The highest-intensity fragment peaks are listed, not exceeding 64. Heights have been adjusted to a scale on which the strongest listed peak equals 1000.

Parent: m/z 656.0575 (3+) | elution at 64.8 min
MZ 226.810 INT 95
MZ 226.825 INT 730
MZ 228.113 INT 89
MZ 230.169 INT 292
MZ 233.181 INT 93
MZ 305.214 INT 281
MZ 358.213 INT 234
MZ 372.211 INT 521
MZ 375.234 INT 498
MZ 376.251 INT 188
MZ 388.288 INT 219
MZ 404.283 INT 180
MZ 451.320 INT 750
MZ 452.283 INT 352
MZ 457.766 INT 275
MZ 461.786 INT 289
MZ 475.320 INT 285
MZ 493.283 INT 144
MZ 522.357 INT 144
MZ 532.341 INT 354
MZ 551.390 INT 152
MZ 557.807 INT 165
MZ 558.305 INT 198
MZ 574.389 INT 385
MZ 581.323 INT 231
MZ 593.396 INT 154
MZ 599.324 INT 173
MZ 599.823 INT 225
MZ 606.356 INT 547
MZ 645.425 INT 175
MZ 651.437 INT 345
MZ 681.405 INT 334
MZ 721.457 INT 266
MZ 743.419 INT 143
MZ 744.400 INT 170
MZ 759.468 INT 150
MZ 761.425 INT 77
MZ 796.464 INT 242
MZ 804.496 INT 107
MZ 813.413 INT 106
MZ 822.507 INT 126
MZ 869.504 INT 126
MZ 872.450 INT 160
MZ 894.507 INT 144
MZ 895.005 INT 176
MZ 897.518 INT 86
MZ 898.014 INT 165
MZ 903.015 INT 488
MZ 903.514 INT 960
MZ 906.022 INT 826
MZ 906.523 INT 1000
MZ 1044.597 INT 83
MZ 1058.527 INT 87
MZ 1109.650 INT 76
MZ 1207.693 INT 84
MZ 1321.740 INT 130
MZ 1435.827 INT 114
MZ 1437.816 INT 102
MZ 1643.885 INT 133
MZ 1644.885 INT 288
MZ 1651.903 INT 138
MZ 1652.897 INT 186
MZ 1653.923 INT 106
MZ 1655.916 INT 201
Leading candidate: [TMTpro]-AGVLNLGDK[TMTpro]DLSR, probability 0.90
Formula: C73[13C]14H150N20[15N]4O26
Theoretical neutral mass: 1965.1504 Da
Mass error: +0.1 ppm
Cleavages seen: 6 of 12
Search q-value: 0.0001
Order not fixed by the main ion series: G2-V3, L6-D8, K9-D10, L11-R13
Marked peaks: y3 = 375.234, b3 = 532.341, y5++ = 461.786, intact tag = 305.214, b10++ = 796.464, b1 = 376.251, b4 = 645.425, b5 = 759.468, y9 = 1321.740, y8 = 1207.693, b8 = 1044.597

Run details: Proteins were digested with trypsin. The data come from Orbitrap Fusion Lumos.